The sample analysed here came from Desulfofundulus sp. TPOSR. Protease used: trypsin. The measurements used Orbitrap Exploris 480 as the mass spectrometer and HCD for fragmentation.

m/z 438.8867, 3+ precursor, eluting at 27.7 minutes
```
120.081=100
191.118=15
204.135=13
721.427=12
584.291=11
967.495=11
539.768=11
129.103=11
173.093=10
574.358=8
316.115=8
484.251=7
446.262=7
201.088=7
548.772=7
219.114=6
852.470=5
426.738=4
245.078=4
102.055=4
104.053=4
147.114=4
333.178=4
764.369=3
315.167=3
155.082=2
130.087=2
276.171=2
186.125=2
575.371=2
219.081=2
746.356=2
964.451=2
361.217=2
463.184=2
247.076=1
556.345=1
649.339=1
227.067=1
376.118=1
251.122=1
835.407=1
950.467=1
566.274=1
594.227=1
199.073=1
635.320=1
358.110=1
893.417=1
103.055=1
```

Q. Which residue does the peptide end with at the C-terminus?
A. Lysine, written K.

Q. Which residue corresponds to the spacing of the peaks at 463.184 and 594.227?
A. Measured gap 131.043 versus residue mass 131.040: a match to methionine (M).

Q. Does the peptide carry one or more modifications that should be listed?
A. No, none to report.

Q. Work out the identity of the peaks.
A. 147.114 -> y1, 204.135 -> y2, 333.178 -> y3, 446.262 -> y4, 574.358 -> y5, 721.427 -> y6, 361.217 -> y6(2+), 852.470 -> y7, 426.738 -> y7(2+), 967.495 -> y8, 484.251 -> y8(2+), 548.772 -> y9(2+), 584.291 -> y10(2+), 219.114 -> b2, 463.184 -> b4, 594.227 -> b5, 129.103 -> y1-18, 130.087 -> y1-17, 186.125 -> y2-18, 315.167 -> y3-18, 556.345 -> y5-18, 950.467 -> y8-17, 539.768 -> y9-18(2+), 191.118 -> a2, 173.093 -> int. AE-28, 201.088 -> int. AE, 219.081 -> int. DM-28, 227.067 -> int. ED-18, 245.078 -> int. ED, 247.076 -> int. DM, 276.171 -> int. FK, 316.115 -> int. AED, 358.110 -> int. EDM-18, 376.118 -> int. EDM, 102.055 -> immonium E, 104.053 -> immonium M, 120.081 -> immonium F

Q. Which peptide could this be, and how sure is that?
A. FAEDMFKLEGK - 99%

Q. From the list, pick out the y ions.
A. y1, y2, y3, y4, y5, y6, y7, y8, y9 and y10.

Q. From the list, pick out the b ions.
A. b2, b4 and b5.

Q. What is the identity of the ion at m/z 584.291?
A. m/z 584.291 corresponds to y10(2+), i.e. the last 10 residues (AEDMFKLEGK), charge 2+.